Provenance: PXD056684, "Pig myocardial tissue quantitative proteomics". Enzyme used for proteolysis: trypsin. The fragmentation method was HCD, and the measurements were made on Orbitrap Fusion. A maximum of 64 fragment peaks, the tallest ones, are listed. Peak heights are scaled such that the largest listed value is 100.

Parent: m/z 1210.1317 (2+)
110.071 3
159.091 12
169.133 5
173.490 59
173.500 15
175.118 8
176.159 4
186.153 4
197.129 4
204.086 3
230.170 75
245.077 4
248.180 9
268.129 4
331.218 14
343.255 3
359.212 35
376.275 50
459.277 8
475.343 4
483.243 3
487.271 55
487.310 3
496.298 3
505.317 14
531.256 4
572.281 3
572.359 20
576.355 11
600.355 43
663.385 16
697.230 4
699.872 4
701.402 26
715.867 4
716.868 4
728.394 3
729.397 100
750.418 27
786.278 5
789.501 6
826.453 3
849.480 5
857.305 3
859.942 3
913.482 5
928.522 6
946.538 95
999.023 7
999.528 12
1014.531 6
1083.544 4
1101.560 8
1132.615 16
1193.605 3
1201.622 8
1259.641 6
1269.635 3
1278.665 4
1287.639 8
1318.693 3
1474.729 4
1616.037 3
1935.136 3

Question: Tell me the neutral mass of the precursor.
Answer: Applying (m/z − 1.00728) × 2 yields 2418.249 Da.

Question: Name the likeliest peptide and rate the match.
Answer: (tmt)-EQLEPSTSWWPVSSAEK(tmt) (secure)

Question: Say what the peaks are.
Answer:
- 376.275: y1
- 505.317: y2
- 576.355: y3
- 663.385: y4
- 750.418: y5
- 849.480: y6
- 946.538: y7
- 1132.615: y8
- 1318.693: y9
- 359.212: b1
- 487.271: b2
- 600.355: b3
- 729.397: b4
- 826.453: b5
- 913.482: b6
- 1014.531: b7
- 1101.560: b8
- 1287.639: b9
- 487.310: y2-H2O
- 928.522: y7-H2O
- 1083.544: b8-H2O
- 1269.635: b9-H2O
- 331.218: a1
- 459.277: a2
- 572.359: a3
- 701.402: a4
- 1259.641: a9
- 1201.622: prec-NH3^2+
- 169.133: int PV-CO
- 197.129: int PV
- 159.091: imm(W)
- 230.170: tag ion

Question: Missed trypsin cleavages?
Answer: Zero.

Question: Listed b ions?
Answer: b1, b2, b3, b4, b5, b6, b7, b8 and b9.

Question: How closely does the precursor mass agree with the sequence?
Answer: That is an error of +0.6 ppm, since the calculated m/z is 1210.1309.

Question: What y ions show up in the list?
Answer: y1, y2, y3, y4, y5, y6, y7, y8 and y9.